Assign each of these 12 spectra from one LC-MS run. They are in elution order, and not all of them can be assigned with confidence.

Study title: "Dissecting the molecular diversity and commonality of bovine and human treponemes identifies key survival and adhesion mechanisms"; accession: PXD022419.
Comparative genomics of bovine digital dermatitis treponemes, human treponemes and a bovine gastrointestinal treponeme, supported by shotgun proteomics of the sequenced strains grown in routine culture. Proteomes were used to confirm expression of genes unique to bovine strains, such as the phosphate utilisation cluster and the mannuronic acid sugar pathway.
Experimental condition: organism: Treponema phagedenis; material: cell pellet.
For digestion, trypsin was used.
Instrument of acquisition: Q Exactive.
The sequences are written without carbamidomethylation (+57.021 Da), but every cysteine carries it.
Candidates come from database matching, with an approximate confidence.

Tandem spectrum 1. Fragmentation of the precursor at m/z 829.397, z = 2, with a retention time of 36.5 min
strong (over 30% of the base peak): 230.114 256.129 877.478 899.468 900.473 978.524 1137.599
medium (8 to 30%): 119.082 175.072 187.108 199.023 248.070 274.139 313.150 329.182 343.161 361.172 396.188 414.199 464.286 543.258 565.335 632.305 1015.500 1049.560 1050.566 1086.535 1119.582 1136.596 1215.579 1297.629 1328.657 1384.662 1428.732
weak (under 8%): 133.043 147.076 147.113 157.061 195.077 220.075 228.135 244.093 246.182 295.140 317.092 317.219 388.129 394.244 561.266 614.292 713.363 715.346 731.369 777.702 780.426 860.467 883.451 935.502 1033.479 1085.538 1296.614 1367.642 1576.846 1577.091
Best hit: SSVSCSATPSQTFAVK via the M+1 peak
P(correct): 0.99
Runners-up: n/a
Modified residues: only the fixed ones
Formula: C69H113N19O26S
Calculated monoisotopic mass: 1655.7825 Da
Bonds covered: 13 of 15
Source protein: Aminotransferase class I/II-fold pyridoxal phosphate-dependent enzyme (FUT82_11420, A0A0B7GXY0)
Identified fragments: 133.043 Imm-C(cam); 147.076 a2; 147.113 y1; 157.061 b2-H2O; 175.072 b2; 246.182 y2; 256.129 b3-H2O; 274.139 b3; 295.140 int PSQ-H2O; 313.150 int PSQ; 317.219 y3; 343.161 b4-H2O; 361.172 b4; 414.199 int TPSQ; 464.286 y4; 561.266 int PSQTF; 565.335 y5; 632.305 int PSQTFA; 780.426 y7; 877.478 y8; 978.524 y9; 1049.560 y10; 1050.566 y10 13C; 1136.596 y11; 1137.599 y11 13C

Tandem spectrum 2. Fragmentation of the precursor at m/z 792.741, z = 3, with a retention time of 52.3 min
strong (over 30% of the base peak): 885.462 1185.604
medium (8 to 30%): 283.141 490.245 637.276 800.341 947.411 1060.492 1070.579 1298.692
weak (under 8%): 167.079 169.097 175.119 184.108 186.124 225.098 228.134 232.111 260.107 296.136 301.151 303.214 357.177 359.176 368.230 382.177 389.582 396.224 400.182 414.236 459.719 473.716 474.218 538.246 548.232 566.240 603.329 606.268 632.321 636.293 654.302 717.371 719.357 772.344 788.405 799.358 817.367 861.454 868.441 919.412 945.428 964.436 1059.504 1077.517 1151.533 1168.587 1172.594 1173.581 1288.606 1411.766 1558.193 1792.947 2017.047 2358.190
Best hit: QMVSHAYFLIN[+0.9840]GKPANIPSMR via the M+1 peak
P(correct): 0.90
Runners-up: n/a
Modified residues: deamidation on N11
Formula: C106H167N29O29S2
Calculated monoisotopic mass: 2374.1926 Da
Bonds covered: 15 of 20
Identified fragments: 169.097 int PA; 175.119 y1; 186.124 int GK; 225.098 int SH; 228.134 int NI; 232.111 a2; 260.107 b2; 283.141 int PAN; 296.136 int SHA; 301.151 int N[+0.9840]GK; 359.176 b3; 382.177 int AYF; 396.224 int PANI; 400.182 b7-H2O²⁺; 414.236 int IN[+0.9840]GK; 473.716 b8-H2O²⁺; 474.218 b8-H2O²⁺ 13C; 490.245 y4; 566.240 b5-NH3; 603.329 y5; 636.293 b6-H2O; 637.276 b6-NH3; 654.302 b6; 717.371 y6; 788.405 y7; 799.358 b7-H2O; 800.341 b7-NH3; 817.367 b7; 861.454 y15²⁺; 868.441 y8-NH3; 885.462 y8; 947.411 b8-NH3; 964.436 b8; 1059.504 b9-H2O; 1060.492 b9-NH3; 1070.579 y10; 1077.517 b9; 1168.587 y11-NH3; 1172.594 b10-H2O; 1173.581 b10-NH3; 1185.604 y11; 1288.606 b11-NH3; 1298.692 y12; 1411.766 y13; 1792.947 y16; 2017.047 y18

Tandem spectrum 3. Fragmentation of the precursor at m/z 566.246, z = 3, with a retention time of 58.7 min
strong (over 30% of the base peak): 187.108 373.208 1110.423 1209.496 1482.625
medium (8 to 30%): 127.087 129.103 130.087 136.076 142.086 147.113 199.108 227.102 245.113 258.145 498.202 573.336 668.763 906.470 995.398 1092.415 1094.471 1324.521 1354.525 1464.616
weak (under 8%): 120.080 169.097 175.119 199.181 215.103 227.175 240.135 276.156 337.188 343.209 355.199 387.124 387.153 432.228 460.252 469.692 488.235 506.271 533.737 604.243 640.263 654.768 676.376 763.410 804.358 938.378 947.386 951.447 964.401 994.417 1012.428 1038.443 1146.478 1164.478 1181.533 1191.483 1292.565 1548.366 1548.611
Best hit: DVGDESILNIDDPEK with a calcium ion in place of two protons (+37.947 Da) (unlocalised)
P(correct): 0.90
Runners-up: n/a
Identified fragments: 129.103 y1-H2O; 130.087 y1-NH3; 147.113 y1; 187.108 y3²⁺; 199.108 int PE-CO; 199.181 int IL-CO; 215.103 b2; 227.102 int PE; 227.175 int IL; 258.145 y2-H2O; 276.156 y2; 355.199 y3-H2O; 373.208 y3; 387.153 b4; 488.235 y4; 1094.471 b10; 1191.483 b11-H2O; 1209.496 b11; 1292.565 y11-H2O; 1324.521 b12; 1464.616 y13-H2O; 1482.625 y13

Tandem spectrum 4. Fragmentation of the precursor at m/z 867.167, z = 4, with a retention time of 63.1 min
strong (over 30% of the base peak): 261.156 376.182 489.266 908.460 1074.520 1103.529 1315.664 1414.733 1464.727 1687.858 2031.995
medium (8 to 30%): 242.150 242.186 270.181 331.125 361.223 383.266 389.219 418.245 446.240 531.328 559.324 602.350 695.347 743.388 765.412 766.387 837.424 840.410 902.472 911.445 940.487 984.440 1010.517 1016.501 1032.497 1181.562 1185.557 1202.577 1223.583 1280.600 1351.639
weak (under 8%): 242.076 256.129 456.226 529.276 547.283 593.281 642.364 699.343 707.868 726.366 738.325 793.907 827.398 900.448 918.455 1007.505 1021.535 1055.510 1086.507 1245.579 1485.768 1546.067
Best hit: IGAFGLTEENAGSDAGGTETTAVLQGDHYILN[+0.9840]GGK via the M+1 peak
P(correct): 0.90
Runners-up: n/a
Modified residues: deamidation on N32
Formula: C148H230N40O56
Calculated monoisotopic mass: 3463.6379 Da
Bonds covered: 21 of 34
Source protein: Cyclohex-1-ene-1-carbonyl-CoA dehydrogenase (FUT82_13575, A0A0B7GZ80)
Identified fragments: 242.150 b3; 261.156 y3; 331.125 int AGSD; 361.223 a4; 376.182 y4; 389.219 b4; 418.245 a5; 446.240 b5; 489.266 y5; 531.328 a6; 559.324 b6; 593.281 y11-NH3²⁺; 602.350 y6; 642.364 b7-H2O; 707.868 y13²⁺; 743.388 y14²⁺; 765.412 y7; 793.907 y15²⁺; 900.448 b9-H2O; 902.472 y8; 918.455 b9; 1007.505 y20-H2O²⁺; 1016.501 y20²⁺; 1032.497 b10; 1074.520 y10; 1086.507 b11-NH3; 1103.529 b11; 1181.562 y24²⁺; 1185.557 y11-NH3; 1202.577 y11; 1315.664 y12; 1414.733 y13; 1485.768 y14; 1687.858 y16; 2031.995 y20

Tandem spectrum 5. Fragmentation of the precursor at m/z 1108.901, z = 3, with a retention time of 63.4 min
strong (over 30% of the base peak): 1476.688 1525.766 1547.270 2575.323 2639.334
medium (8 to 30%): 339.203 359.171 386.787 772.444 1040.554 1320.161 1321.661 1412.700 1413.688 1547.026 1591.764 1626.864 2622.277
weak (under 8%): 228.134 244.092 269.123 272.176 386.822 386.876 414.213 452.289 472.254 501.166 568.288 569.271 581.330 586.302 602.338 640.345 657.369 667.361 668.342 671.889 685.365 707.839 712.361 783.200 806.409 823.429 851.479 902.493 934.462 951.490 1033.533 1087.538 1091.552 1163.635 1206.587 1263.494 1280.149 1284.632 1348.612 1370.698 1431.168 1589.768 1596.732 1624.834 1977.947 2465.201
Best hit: TAWLNVPLQLENQQVIGANM[+15.9949]GEEGINQGKR via the M+1 peak
P(correct): 0.90
Runners-up: n/a
Modified residues: oxidation on M20
Formula: C142H231N43O47S
Calculated monoisotopic mass: 3322.6728 Da
Bonds covered: 10 of 29
Source protein: Protein translocase subunit SecD (secD, A0A0B7H0V4)
Identified fragments: 339.203 int PLQ; 359.171 b3; 414.213 int WLN; 452.289 int PLQL; 472.254 b4; 568.288 b5-H2O; 569.271 b5-NH3; 581.330 int PLQLE; 586.302 b5; 602.338 y5; 657.369 a6; 667.361 b6-H2O; 668.342 b6-NH3; 685.365 b6; 772.444 y7; 1087.538 y10; 1206.587 y22-NH3²⁺; 1284.632 y12-CH4SO; 1320.161 y24²⁺; 1348.612 y12; 1476.688 y14; 1525.766 y15-CH4SO; 1589.768 y15; 1624.834 y16-CH4SO; 2575.323 y24-CH4SO; 2622.277 y24-NH3; 2639.334 y24

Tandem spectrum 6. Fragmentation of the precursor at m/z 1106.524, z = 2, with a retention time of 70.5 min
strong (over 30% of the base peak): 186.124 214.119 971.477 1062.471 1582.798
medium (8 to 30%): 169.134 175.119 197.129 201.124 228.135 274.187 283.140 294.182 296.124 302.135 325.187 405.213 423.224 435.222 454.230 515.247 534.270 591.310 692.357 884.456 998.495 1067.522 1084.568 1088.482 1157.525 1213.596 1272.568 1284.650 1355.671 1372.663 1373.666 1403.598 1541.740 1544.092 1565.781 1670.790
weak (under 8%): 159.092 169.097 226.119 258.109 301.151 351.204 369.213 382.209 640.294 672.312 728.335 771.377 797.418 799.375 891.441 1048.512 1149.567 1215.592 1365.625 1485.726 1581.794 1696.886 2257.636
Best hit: DTPVQEGEAAELSSFNIEFK via the M+1 peak
P(correct): 0.90
Runners-up: DTPVQ[+0.9840]EGEAAELSSFNIEFK [0.05]
Modified residues: none
Formula: C97H147N23O36
Calculated monoisotopic mass: 2210.0379 Da
Bonds covered: 12 of 19
Source protein: ABC transporter ATP-binding protein (FUT82_03055, A0A0B7GZ12)
Identified fragments (first sequence): 258.109 int GEA; 294.182 y2; 296.124 b3-H2O; 325.187 int PVQ; 405.213 y3-H2O; 423.224 y3; 435.222 int LSSF; 454.230 int PVQE; 640.294 int PVQEGE; 771.377 y14²⁺; 797.418 y6; 884.456 y7; 971.477 y8; 1048.512 y19²⁺; 1084.568 y9; 1213.596 y10; 1284.650 y11; 1355.671 y12; 1541.740 y14; 1670.790 y15

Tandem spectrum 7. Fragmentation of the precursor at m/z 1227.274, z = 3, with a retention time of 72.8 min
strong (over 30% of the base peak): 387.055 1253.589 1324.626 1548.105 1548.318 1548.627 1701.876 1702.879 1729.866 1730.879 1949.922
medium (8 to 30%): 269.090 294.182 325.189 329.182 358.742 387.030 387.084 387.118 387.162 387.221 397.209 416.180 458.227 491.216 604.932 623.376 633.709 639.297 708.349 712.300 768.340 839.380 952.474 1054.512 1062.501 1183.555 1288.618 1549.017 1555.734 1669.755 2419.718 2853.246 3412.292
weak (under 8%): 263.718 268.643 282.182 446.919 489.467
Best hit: SIQELGDYRPEINTLPAIDTQAAETLAETDEFK via the M+1 peak
P(correct): 0.85
Runners-up: another sequence or form [0.15]
Modified residues: none
Formula: C160H252N40O59
Calculated monoisotopic mass: 3677.7948 Da
Bonds covered: 11 of 32
Source protein: TIGR02680 family protein (TPHV1_510010, A0A0B7GWP1)
Identified fragments: 282.182 int LPA; 294.182 y2; 329.182 b3; 397.209 int PAID; 416.180 int DTQA; 458.227 b4; 639.297 y5; 768.340 y6; 839.380 y7; 952.474 y8; 1253.589 y11; 1288.618 b11; 1324.626 y12; 1701.876 a15; 1702.879 a15 13C; 1729.866 b15; 1730.879 b15 13C; 1949.922 y18

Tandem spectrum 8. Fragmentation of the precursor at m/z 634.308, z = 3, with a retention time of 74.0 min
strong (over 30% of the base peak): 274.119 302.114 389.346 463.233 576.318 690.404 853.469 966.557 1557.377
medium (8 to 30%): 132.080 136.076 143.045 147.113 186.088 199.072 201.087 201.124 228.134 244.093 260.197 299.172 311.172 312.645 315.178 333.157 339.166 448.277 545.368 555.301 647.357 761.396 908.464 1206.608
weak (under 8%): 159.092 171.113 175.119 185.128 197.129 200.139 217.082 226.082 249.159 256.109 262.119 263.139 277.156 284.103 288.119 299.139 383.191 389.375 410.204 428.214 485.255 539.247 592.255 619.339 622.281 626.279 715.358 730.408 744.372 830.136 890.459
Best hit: ENLAEFSEAFNALGQMK via the M+2 peak
P(correct): 0.99
Runners-up: n/a
Modified residues: none
Formula: C83H127N21O28S
Calculated monoisotopic mass: 1897.8880 Da
Bonds covered: 8 of 16
Source protein: Uncharacterized protein (FUT82_12870, A0A0B7GZW9)
Identified fragments: 147.113 y1; 226.082 b2-H2O; 244.093 b2; 288.119 int SEA; 299.172 int NLA; 333.157 int AFN; 339.166 b3-H2O; 410.204 b4-H2O; 428.214 b4; 463.233 y4; 539.247 b5-H2O; 576.318 y5; 647.357 y6; 744.372 y7-NH3; 761.396 y7; 908.464 y8

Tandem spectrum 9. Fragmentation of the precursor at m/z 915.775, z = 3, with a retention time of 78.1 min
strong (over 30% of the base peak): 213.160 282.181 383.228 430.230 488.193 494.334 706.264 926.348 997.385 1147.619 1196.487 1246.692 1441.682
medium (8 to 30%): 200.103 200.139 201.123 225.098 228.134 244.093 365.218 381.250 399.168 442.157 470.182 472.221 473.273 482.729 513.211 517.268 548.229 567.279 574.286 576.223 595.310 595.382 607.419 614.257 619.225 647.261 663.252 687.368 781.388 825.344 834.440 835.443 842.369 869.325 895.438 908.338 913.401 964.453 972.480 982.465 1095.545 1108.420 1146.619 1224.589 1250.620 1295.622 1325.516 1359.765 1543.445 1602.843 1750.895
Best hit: VLIPAITPDWNSLEAQAGYSMHSGGM
P(correct): 0.90
Runners-up: n/a
Modified residues: none
Formula: C121H185N31O38S2
Calculated monoisotopic mass: 2744.2938 Da
Bonds covered: 11 of 25
Source protein: NAD(P)-dependent alcohol dehydrogenase (adh, A0A0B7H1Q9)
Specificity: one end was not made by the enzyme
Identified fragments: 200.103 int AQ; 201.123 int SL; 213.160 b2; 225.098 int HS; 282.181 int IPA; 383.228 int PAIT; 399.168 int PDW; 470.182 y5-H2O; 488.193 y5; 494.334 b5; 513.211 int PDWN; 595.310 int PAITPD; 607.419 b6; 619.225 y6; 706.264 y7; 869.325 y8; 908.338 y9-H2O; 926.348 y9; 997.385 y10; 1108.420 y11-NH3; 1196.487 y12; 1325.516 y13; 1602.843 b15-H2O

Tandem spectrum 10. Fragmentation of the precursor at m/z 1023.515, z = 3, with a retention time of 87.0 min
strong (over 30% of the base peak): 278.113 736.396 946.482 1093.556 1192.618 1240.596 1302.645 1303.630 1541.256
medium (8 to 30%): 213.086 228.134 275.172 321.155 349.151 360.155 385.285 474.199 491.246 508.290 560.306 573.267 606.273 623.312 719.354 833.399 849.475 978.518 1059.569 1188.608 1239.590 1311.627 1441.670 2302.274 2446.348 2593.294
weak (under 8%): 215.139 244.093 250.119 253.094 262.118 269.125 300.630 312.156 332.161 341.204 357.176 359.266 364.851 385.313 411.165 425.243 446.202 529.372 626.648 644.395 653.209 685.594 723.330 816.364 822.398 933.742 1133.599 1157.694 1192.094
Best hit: ASLVHDLIEDVPDFNVNELLNIDSEAGK via the M+2 peak
P(correct): 0.75
Runners-up: ASLVHDLIEDVPDFNVN[+0.9840]ELLNIDSEAGK via the M+1 peak [0.15]; ASLVHDLIEDVPDFN[+0.9840]VNELLNIDSEAGK via the M+1 peak [0.05]
Identified fragments (first sequence): 213.086 int PD; 228.134 int LN; 244.093 int NE; 253.094 int HD; 262.118 int FN; 275.172 y3; 312.156 b6²⁺; 357.176 int NEL; 360.155 int PDF; 425.243 b8²⁺; 474.199 int PDFN; 491.246 y5; 508.290 b5; 573.267 int PDFNV; 606.273 y6; 623.312 b6; 719.354 y7; 736.396 b7; 816.364 y8-NH3; 833.399 y8; 849.475 b8; 946.482 y9; 978.518 b9; 1059.569 y10; 1093.556 b10; 1188.608 y11; 1192.618 b11; 1302.645 y12

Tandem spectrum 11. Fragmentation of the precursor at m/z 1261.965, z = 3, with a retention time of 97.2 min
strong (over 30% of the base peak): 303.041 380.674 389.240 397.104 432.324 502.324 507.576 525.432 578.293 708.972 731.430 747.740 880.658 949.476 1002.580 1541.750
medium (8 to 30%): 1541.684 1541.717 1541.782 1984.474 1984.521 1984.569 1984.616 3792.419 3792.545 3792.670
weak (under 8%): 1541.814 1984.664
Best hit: QLNGSIESQATSVAESSSSVEQM[+15.9949]VSNIASITQILEK via the M+2 peak
P(correct): 0.50
Runners-up: QLN[+0.9840]GSIESQATSVAESSSSVEQM[+15.9949]VSNIASITQILEK via the M+1 peak [0.05]; another sequence or form [0.45]
Identified fragments (first sequence): 389.240 y3; 502.324 y4; 731.430 y6; 1002.580 y9

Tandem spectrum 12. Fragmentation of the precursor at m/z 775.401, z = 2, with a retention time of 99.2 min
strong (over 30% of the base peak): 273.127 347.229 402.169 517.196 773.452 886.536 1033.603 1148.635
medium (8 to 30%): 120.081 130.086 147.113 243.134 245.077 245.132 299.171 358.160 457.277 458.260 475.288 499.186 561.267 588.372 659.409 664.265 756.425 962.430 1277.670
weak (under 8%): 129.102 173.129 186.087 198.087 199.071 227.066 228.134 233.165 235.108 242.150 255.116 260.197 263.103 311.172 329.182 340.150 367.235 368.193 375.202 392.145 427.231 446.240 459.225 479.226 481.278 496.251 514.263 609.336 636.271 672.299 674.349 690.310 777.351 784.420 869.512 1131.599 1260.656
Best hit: [+27.9949]-MIEDFINALQSLK
P(correct): 0.85
Runners-up: another sequence or form [0.15]
Modified residues: formylation on the N-terminus
Formula: C69H112N16O22S
Calculated monoisotopic mass: 1548.7858 Da
Bonds covered: 11 of 12
Source protein: Efflux ABC transporter, permease protein (FUT82_12180, A0A0B7GW77)
Identified fragments: 120.081 Imm-F; 129.102 y1-H2O; 130.086 y1-NH3; 147.113 y1; 186.087 int NA; 227.066 int ED-H2O; 228.134 int IN; 235.108 int DF-CO; 242.150 int LQ; 243.134 int IE; 245.077 int ED; 245.132 a2; 255.116 b2-H2O; 260.197 y2; 263.103 int DF; 273.127 b2; 299.171 int INA; 311.172 int LQS-H2O; 329.182 int LQS; 340.150 int IED-H2O; 347.229 y3; 358.160 int IED; 375.202 int FIN; 392.145 int EDF; 402.169 b3; 427.231 int NALQ; 446.240 int FINA; 457.277 y4-H2O; 458.260 y4-NH3; 475.288 y4; 499.186 b4-H2O; 517.196 b4; 588.372 y5; 636.271 a5; 659.409 y6; 664.265 b5; 756.425 y7-NH3; 773.452 y7; 777.351 b6; 869.512 y8-NH3; 886.536 y8; 962.430 b8; 1033.603 y9; 1131.599 y10-NH3; 1148.635 y10; 1260.656 y11-NH3; 1277.670 y11